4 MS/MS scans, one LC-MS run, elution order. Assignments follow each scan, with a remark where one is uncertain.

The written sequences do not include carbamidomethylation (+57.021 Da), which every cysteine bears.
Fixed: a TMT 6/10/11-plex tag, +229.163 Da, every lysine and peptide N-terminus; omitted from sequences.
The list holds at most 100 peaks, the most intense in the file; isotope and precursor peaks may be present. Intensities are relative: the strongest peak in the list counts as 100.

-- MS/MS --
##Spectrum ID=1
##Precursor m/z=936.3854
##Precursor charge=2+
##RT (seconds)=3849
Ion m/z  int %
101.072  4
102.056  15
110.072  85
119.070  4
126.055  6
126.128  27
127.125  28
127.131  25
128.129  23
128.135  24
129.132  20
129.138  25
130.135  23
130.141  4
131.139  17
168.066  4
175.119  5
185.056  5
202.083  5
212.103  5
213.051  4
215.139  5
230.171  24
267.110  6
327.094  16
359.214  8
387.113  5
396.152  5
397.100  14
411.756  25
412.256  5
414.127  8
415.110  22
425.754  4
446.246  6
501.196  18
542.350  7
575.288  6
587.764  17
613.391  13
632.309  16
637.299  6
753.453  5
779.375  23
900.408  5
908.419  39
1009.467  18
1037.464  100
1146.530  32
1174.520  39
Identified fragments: immonium E = 102.056, immonium H = 110.072, reporter = 126.128, reporter = 127.125, reporter = 127.131, reporter = 128.129, reporter = 128.135, reporter = 129.132, reporter = 129.138, reporter = 130.135, reporter = 130.141, reporter = 131.139, y2-H2O = 202.083, tag ion = 230.171, int(EH) = 267.110, b1 = 359.214, int(EEH) = 396.152, b2 = 446.246, y5-H3PO4 = 501.196, b3 = 575.288, b8 2+ = 587.764, b4 = 632.309, b9 2+ = 637.299, b5 = 779.375, b6 = 908.419, a7 = 1009.467, b7 = 1037.464, a8 = 1146.530, b8 = 1174.520
Hits:
1) ESEGFEEHVPS(ph)DNS 0.80
2) ESEGFEEHVPSDNS(ph) 0.20

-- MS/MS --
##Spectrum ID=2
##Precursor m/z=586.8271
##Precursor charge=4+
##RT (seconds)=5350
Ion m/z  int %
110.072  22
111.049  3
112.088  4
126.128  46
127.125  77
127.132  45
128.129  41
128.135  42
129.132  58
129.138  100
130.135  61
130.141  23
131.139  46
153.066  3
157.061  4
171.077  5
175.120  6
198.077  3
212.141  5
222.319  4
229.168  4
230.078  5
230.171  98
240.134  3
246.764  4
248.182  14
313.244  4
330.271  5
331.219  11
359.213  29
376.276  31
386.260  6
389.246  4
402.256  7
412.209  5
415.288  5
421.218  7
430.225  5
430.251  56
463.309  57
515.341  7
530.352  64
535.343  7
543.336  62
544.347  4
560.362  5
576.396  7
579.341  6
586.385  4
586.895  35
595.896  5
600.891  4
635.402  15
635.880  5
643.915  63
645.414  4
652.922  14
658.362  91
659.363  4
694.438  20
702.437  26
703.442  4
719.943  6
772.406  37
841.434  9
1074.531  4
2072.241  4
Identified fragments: reporter = 126.128, reporter = 127.125, reporter = 127.132, reporter = 128.129, reporter = 128.135, reporter = 129.132, reporter = 129.138, reporter = 130.135, reporter = 130.141, reporter = 131.139, int(DN) = 230.078, tag ion = 230.171, a1 = 331.219, b1 = 359.213, y1 = 376.276, a2 = 402.256, int(KG) = 415.288, b2 = 430.251, y2 = 463.309, a3 = 515.341, y6-H3PO4 2+ = 530.352, b3 = 543.336, y3 = 576.396, y6 2+ = 579.341, y7 2+ = 635.880, y8-H3PO4 2+ = 643.915, y4-H3PO4 = 645.414, b4 = 658.362, b4 isotope = 659.363, y9-H3PO4 2+ = 694.438, y5-H3PO4 = 702.437, y5-H3PO4 isotope = 703.442, b5 = 772.406, b6-H2O = 841.434, b8 = 1074.531
Hits:
1) EALDNSTNLKGS(ph)LSK 0.99

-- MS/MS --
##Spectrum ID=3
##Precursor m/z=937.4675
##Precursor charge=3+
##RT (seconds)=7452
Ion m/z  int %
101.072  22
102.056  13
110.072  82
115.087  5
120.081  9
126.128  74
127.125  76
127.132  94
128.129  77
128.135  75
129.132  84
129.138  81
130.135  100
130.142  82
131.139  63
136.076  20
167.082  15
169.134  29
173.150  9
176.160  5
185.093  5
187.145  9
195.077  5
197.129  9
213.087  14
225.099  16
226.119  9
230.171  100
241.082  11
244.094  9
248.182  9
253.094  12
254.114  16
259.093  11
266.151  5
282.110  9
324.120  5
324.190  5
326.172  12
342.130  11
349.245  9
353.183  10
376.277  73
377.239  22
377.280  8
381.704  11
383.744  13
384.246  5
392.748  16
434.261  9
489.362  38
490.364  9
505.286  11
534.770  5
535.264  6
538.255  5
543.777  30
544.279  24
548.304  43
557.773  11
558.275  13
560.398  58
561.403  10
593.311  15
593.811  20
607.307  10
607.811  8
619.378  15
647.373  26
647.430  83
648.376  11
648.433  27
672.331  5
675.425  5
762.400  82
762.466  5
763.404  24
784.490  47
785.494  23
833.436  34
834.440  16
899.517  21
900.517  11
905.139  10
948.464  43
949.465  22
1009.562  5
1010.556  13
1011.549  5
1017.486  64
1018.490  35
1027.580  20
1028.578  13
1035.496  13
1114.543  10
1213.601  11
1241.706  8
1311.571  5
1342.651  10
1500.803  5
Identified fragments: immonium Q = 101.072, immonium E = 102.056, immonium H = 110.072, immonium F = 120.081, reporter = 126.128, reporter = 127.125, reporter = 127.132, reporter = 128.129, reporter = 128.135, reporter = 129.132, reporter = 129.138, reporter = 130.135, reporter = 130.142, reporter = 131.139, int(PV-CO) = 169.134, int(PV) = 197.129, int(HS) = 225.099, tag ion = 230.171, int(EE-H2O) = 241.082, int(QD) = 244.094, int(DH) = 253.094, int(EE) = 259.093, int(PVE) = 326.172, a1 = 349.245, y1 = 376.277, b1 = 377.239, y1 isotope = 377.280, y5-H2O 2+ = 383.744, y5-H2O 2+ isotope = 384.246, y5 2+ = 392.748, b2 = 434.261, y2 = 489.362, y2 isotope = 490.364, y7-H2O 2+ = 505.286, b3 = 548.304, y3 = 560.398, y3 isotope = 561.403, a4 = 619.378, b4 = 647.373, y4 = 647.430, b4 isotope = 648.376, y4 isotope = 648.433, b5 = 762.400, b5 isotope = 763.404, y5 = 784.490, y5 isotope = 785.494, b6 = 833.436, b6 isotope = 834.440, y6 = 899.517, y6 isotope = 900.517, b7 = 948.464, b7 isotope = 949.465, y7-H2O = 1009.562, y7-NH3 = 1010.556, b8-H3PO4 = 1017.486, b8-H3PO4 isotope = 1018.490, y7 = 1027.580, y7 isotope = 1028.578, b9-H3PO4 = 1114.543, b10-H3PO4 = 1213.601, y9 = 1241.706, b11-H3PO4 = 1342.651
Hits:
1) FGNVDADS(ph)PVEETIQDHSALK 0.99

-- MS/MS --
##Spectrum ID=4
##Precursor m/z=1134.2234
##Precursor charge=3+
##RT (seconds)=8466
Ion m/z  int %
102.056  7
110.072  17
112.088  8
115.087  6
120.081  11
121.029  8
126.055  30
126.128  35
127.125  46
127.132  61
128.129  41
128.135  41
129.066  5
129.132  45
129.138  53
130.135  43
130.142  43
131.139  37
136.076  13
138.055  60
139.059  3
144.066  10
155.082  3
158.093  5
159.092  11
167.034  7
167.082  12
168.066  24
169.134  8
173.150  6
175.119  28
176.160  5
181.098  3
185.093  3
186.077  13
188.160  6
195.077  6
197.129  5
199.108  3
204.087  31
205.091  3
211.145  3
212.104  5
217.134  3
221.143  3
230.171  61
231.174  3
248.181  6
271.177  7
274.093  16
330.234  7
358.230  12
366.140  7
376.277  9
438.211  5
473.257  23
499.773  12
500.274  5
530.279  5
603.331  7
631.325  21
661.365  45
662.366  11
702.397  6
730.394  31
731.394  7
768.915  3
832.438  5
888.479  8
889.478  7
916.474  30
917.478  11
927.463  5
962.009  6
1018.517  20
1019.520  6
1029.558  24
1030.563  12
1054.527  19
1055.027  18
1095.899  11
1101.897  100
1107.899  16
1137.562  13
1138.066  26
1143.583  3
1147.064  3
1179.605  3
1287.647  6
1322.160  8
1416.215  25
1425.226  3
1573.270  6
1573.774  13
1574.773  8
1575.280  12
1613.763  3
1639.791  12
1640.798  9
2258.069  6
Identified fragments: immonium E = 102.056, immonium R-NH3 = 112.088, immonium F = 120.081, reporter = 126.128, reporter = 127.125, reporter = 127.132, reporter = 128.129, reporter = 128.135, reporter = 129.132, reporter = 129.138, reporter = 130.135, reporter = 130.142, reporter = 131.139, immonium Y = 136.076, y1-NH3 = 158.093, immonium W = 159.092, y1 = 175.119, tag ion = 230.171, tag ion isotope = 231.174, y2-NH3 = 271.177, a1 = 330.234, b1 = 358.230, b2 = 473.257, b3 = 530.279, a4 = 603.331, b4 = 631.325, y7 = 661.365, y7 isotope = 662.366, a5 = 702.397, b5 = 730.394, b5 isotope = 731.394, b13-H3PO4 2+ = 832.438, a6 = 888.479, a6 isotope = 889.478, b6 = 916.474, b6 isotope = 917.478, y10 = 1018.517, y10 isotope = 1019.520, b7 = 1029.558, b7 isotope = 1030.563, y19 2+ = 1054.527, y19 2+ isotope = 1055.027, y21-H3PO4 2+ = 1137.562, y21-H3PO4 2+ isotope = 1138.066, b27 2+ = 1613.763, y15 = 1639.791, y15 isotope = 1640.798
Hits:
1) QDGTVWIPS(ph)PSRQPVFYDELDAASGSLR 0.98

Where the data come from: This sample is of Mus musculus origin. Phosphoproteomics of mouse models of neurodegeneration (CK-p25, 5XFAD, Tau P301S) in hippocampus and cortex, compared with wild-type or control mice. TMT-multiplexed peptides were enriched for phosphotyrosine, MAPK/CDK substrate motifs or global phosphopeptides. Enzyme: trypsin. The fragments were produced by HCD.